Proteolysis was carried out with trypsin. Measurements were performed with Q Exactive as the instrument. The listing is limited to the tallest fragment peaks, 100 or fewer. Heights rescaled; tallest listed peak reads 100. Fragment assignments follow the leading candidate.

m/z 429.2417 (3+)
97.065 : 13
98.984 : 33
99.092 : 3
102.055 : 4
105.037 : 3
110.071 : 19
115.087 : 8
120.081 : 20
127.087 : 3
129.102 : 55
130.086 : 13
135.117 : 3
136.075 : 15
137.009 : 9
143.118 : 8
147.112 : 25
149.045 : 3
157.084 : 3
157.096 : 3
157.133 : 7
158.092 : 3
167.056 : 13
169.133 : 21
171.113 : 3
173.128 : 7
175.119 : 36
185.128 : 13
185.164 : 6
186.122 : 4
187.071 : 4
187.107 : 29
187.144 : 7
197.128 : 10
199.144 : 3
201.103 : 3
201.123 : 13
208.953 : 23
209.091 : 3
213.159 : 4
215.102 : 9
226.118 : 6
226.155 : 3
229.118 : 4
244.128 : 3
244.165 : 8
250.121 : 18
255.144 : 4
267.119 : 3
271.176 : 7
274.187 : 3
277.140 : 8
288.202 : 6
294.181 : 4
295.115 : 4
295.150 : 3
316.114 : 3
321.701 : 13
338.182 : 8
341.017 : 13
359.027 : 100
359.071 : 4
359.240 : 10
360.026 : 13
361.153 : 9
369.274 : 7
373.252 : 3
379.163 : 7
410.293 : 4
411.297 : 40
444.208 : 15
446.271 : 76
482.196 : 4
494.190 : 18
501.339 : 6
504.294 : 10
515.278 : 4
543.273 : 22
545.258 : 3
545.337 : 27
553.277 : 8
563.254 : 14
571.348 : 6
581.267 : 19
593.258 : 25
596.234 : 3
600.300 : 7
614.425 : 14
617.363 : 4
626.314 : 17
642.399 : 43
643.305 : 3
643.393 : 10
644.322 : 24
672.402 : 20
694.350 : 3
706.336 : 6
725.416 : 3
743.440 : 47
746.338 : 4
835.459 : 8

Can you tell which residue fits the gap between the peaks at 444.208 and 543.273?
For a gap of 99.065, the match is valine (V), with residue mass 99.068.

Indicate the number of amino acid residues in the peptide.
A total of 12 residues.

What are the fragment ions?
Imm-E = 102.055; y1-NH3 = 158.092; y1 = 175.119; b2 = 186.122; y2-NH3 = 271.176; y2 = 288.202; GEE internal = 316.114; y6(2+) = 321.701; y3 = 359.240; b4 = 444.208; y4 = 446.271; a5 = 515.278; b5 = 543.273; y5 = 545.337; b6-H2O = 626.314; y6 = 642.399; b6 = 644.322; y7-H2O = 725.416; y7 = 743.440

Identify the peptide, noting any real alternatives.
KGEEVTPVSAIR
Match confidence: near certain

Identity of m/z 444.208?
Identity of m/z 444.208: b4 - the first 4 residues (KGEE), charge 1+.

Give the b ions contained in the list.
b2, b4, b5 and b6.

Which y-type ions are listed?
y1, y2, y3, y4, y5, y6 and y7.